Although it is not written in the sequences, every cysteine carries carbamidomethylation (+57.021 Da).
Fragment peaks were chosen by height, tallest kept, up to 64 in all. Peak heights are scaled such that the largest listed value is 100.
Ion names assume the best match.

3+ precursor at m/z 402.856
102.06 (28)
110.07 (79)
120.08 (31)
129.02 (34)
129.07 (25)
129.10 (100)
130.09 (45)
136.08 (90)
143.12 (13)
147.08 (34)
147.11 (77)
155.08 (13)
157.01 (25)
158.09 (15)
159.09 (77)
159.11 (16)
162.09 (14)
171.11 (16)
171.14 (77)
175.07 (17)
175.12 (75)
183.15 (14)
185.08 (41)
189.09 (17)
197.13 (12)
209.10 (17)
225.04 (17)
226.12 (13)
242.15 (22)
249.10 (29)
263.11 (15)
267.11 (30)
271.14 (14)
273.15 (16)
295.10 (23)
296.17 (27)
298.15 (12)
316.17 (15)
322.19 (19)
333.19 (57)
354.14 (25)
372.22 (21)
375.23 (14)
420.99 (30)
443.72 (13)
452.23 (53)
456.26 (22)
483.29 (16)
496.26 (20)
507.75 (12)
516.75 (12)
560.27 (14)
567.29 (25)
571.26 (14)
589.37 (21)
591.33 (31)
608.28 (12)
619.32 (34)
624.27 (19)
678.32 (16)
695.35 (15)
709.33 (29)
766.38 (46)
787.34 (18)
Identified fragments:
  147.11 y1 +K
  333.19 y2 +W
  496.26 y3 +Y
  567.29 y4 +A
  695.35 y5 +Q
  766.38 y6 +A
  452.23 y7++ +H
  516.75 y8++ +E
  560.27 y9++ +S
  175.07 b2 +SS
  129.10 y1-H2O
  130.09 y1-NH3
  316.17 y2-NH3
  678.32 y5-NH3
  443.72 y7-NH3++
  507.75 y8-H2O++
  147.08 a2
  271.14 int. AQA
  354.14 int. SEH
  102.06 immonium E
  110.07 immonium H
  136.08 immonium Y
  159.09 immonium W
Putative peptide: SSEHAQAYWK
ID confidence: high, 99%
Formula: C54H75N15O17
Monoisotopic mass: 1205.5465 Da
Intensity explained: 48%
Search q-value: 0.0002
Source protein: Sodium symporter small subunit domain-containing protein (VC_2704, Q9KNM8)
Location: 5-14
Order not fixed by the main ion series: none

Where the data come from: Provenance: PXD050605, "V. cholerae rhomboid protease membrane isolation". Organism(s): Vibrio cholerae O1 biovar El Tor str. N16961. The sample: strain: N16961; material: membrane fraction; fraction: gel band 10. Proteins were cut into peptides with trypsin. Acquired on Orbitrap Fusion Lumos.